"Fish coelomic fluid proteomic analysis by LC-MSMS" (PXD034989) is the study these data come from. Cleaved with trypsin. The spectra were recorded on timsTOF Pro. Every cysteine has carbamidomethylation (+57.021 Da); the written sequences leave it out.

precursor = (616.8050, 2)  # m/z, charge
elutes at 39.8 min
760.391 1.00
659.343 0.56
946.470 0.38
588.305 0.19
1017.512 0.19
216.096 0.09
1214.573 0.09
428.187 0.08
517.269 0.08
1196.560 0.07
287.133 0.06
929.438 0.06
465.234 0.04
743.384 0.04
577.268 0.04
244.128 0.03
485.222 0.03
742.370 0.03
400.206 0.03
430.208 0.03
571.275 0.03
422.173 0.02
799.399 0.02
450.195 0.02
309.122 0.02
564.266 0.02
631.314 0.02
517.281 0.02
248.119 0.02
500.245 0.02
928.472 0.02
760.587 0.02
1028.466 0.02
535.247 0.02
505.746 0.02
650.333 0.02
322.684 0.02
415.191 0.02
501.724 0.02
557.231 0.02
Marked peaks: b2 216.096, int TAA 244.128, b3 287.133, int AWTA 430.208, y4-NH3 500.245, y4 517.269, b5-NH3 557.231, y5-NH3 571.275, y5 588.305, y6 659.343, y7-H2O 742.370, y7 760.391, y8-NH3 929.438, y8 946.470, y9 1017.512
Peptide: TNAWTAAINDR - 99%
Modifications: none
Elemental formula: C52H81N17O18
Monoisotopic mass: 1231.5945 Da
Mass error: +0.7 ppm
Matched intensity: 78%
Cleavages seen: 6 of 10
Source protein: Lactadherin-like isoform X1 (LOC113066877, A0A6P6MDZ2)
Protein positions: 364-374
Precursor neutral mass: 1231.595 Da